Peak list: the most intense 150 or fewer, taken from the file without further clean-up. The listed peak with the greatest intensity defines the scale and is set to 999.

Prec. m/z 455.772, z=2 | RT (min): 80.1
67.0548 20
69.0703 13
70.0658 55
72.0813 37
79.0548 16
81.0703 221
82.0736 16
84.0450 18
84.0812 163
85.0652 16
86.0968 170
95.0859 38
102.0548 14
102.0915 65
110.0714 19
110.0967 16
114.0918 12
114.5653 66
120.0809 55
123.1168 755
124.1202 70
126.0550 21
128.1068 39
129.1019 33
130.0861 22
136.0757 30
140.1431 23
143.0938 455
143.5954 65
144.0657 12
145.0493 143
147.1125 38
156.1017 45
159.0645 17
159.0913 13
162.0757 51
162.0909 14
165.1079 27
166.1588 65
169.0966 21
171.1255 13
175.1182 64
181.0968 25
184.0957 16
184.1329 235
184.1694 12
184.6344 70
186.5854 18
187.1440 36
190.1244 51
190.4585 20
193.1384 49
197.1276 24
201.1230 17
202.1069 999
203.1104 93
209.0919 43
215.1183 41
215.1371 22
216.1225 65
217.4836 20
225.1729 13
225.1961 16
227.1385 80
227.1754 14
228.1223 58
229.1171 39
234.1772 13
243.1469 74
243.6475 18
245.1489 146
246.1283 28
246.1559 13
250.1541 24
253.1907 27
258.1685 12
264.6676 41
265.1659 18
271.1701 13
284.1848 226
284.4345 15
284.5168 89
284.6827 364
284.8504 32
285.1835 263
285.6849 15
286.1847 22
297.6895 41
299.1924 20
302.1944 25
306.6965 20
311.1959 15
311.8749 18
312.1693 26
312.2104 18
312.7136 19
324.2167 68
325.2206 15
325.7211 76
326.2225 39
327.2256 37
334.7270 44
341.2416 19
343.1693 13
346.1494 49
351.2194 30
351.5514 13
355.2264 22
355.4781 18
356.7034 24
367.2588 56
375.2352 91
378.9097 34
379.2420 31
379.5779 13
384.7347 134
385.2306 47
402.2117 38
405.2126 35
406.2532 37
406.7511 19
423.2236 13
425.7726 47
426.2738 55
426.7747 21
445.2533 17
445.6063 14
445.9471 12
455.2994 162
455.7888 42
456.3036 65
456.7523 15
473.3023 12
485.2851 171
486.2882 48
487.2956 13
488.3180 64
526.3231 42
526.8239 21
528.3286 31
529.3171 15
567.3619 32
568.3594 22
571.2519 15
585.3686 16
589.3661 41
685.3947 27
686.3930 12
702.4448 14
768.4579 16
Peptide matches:
- (-17.03)-QPLTITVR 90%
Modified residues: cyclisation to pyroglutamate on the N-terminus
Monoisotopic mass: 909.5284 Da
Explained intensity: 8%
Bond coverage: 5 of 7
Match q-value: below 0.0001
Protein's organism: Mus musculus
Observed mass: 909.529 Da
Annotated peaks:
- 86.0968: immonium L/I
- 375.2352: y(3)+
- 175.1182: y(1)+
- 488.3180: y(4)+
- 70.0658: immonium P
- 209.0919: b(2)+
- 589.3661: y(5)+
- 72.0813: immonium V
- 405.2126: b(4)-H2O+
- 181.0968: a(2)+
- 84.0450: a(1)+
- 702.4448: y(6)+
- 423.2236: b(4)+

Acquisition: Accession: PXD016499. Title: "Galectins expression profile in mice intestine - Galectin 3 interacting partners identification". The sample was prepared from Mus musculus. Digestion enzyme: trypsin. The peptide ions were fragmented by HCD.